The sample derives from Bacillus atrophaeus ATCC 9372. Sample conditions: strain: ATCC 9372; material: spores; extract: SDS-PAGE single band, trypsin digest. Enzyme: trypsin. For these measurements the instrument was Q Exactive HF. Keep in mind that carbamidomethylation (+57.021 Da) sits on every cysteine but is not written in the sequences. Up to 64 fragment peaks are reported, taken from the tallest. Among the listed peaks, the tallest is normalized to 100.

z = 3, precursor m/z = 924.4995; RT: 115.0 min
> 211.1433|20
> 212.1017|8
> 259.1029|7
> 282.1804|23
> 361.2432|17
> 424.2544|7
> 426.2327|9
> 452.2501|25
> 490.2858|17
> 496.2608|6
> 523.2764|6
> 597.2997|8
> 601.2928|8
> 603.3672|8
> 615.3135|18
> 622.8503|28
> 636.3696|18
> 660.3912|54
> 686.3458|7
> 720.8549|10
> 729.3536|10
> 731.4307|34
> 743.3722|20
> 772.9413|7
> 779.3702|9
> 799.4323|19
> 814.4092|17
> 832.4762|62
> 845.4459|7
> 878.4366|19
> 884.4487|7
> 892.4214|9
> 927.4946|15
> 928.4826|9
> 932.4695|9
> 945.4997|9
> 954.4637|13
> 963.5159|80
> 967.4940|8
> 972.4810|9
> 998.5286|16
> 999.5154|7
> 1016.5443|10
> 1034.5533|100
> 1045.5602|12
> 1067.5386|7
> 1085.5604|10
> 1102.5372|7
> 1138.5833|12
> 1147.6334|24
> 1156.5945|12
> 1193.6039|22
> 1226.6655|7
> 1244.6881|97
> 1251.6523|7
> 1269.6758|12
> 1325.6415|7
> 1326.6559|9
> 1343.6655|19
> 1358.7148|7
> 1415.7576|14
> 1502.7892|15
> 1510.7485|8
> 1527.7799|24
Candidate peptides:
1. IAPSGPIYQAGTLSGNPLAMTAGLETLK	probable, 90%
Mods: none
Precursor mass error: +6.9 ppm
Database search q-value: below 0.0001
Organism: Bacillus atrophaeus
Precursor neutral mass: 2770.477 Da
Order not shown by the fragments: I1-P3, S4-G5, P6-I7, G11-T12, T26-K28
Matched peaks:
211.1433: internal PI
212.1017: internal NP
259.1029: internal SGN
282.1804: b3+
361.2432: y3+
426.2327: b5+
452.2501: internal PSGPI
490.2858: y4+
603.3672: y5+
615.3135: internal PSGPIY
622.8503: y12++
636.3696: b7+
660.3912: y6+
731.4307: y7+
799.4323: b8+
832.4762: y8+
927.4946: b9+
945.4997: y9-H2O+
963.5159: y9+
998.5286: b10+
1016.5443: y10-H2O+
1034.5533: y10+
1138.5833: b12-H2O+
1147.6334: y11+
1156.5945: b12+
1193.6039: y24-NH3++
1226.6655: y12-H2O+
1244.6881: y12+
1269.6758: b13+
1358.7148: y13+
1415.7576: y14+
1502.7892: y15+
1510.7485: b16-NH3+
1527.7799: b16+